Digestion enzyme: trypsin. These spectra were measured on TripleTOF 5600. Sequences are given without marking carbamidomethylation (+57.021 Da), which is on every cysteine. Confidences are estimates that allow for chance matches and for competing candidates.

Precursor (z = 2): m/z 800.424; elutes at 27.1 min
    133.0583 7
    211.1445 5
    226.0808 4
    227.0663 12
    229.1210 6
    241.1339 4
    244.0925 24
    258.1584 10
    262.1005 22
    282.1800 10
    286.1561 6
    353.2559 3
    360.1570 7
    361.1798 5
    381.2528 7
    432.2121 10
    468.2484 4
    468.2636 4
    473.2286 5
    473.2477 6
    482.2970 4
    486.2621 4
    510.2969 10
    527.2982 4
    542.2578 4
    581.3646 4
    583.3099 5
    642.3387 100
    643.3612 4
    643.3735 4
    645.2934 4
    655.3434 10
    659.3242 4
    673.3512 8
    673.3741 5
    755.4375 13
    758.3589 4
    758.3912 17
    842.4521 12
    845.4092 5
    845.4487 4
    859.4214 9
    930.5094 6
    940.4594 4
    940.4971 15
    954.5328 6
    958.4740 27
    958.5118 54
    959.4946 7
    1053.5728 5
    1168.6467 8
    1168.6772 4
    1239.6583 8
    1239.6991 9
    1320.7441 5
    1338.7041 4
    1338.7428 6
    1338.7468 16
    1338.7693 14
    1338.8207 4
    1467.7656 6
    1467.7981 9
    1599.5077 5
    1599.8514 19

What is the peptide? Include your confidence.
WVPDFLSLPIAVEN
Assignment confidence: 99%

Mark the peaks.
{"y(1)": 133.0583, "int(LP)": 211.1445, "int(VE)": 229.1210, "y(2)-H2O": 244.0925, "a(2)": 258.1584, "y(2)": 262.1005, "int(PIA)": 282.1800, "b(2)": 286.1561, "int(PDF)": 360.1570, "y(3)": 361.1798, "int(PIAV)": 381.2528, "y(4)": 432.2121, "int(PDFL)": 473.2477, "int(PIAVE)": 510.2969, "y(5)-H2O": 527.2982, "y(6)": 642.3387, "b(5)": 645.2934, "int(PDFLSL)": 673.3512, "y(7)": 755.4375, "b(6)": 758.3912, "y(8)": 842.4521, "b(7)": 845.4092, "a(8)": 930.5094, "b(8)-H2O": 940.4971, "b(8)": 958.5118, "b(10)": 1168.6467, "b(11)": 1239.6583, "b(12)-H2O": 1320.7441, "b(12)": 1338.7468, "b(13)": 1467.7981, "prec": 1599.8514}

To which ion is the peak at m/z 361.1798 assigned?
The peak at m/z 361.1798 is y(3): the last 3 residues (VEN), charge 1+.

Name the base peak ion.
m/z: 642.3387 | Ion: y(6) | Description: the last 6 residues (PIAVEN), charge 1+

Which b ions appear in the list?
b2, b5, b6, b7, b8, b10, b11, b12 and b13.